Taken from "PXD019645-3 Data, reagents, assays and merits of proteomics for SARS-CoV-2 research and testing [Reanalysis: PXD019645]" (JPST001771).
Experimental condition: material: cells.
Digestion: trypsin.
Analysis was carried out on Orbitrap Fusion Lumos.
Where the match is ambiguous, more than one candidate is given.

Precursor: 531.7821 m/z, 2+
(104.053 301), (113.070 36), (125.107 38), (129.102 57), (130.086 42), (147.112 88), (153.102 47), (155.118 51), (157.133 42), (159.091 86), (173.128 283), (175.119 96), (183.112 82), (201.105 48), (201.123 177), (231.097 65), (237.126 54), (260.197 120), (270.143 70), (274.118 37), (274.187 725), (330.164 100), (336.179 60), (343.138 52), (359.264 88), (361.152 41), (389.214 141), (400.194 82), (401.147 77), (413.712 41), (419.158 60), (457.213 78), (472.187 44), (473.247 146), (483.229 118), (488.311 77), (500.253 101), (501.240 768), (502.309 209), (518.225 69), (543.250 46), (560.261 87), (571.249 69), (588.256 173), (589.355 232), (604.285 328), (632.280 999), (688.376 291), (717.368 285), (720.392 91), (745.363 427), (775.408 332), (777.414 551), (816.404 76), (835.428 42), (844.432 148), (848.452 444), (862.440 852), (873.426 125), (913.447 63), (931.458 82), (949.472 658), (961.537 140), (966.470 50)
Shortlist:
#1 LSSSWLDVR - 99%
PTMs: none | Elemental formula: C47H75N13O15 | Theoretical neutral mass: 1061.5506 Da | Error: -0.9 ppm | Precursor neutral mass: 1061.550 Da | Residues the ladder does not order: W5-L6
What each peak is: [(175.119, "y1"), (274.187, "y2"), (389.214, "y3"), (688.376, "y5"), (775.408, "y6"), (862.440, "y7"), (949.472, "y8"), (201.123, "b2"), (336.179, "y5-NH3^2+"), (844.432, "y7-H2O"), (931.458, "y8-H2O"), (183.112, "b2-H2O"), (270.143, "b3-H2O"), (543.250, "b5-H2O"), (173.128, "a2"), (343.138, "SSW-H2O internal"), (361.152, "SSW internal"), (159.091, "imm W")]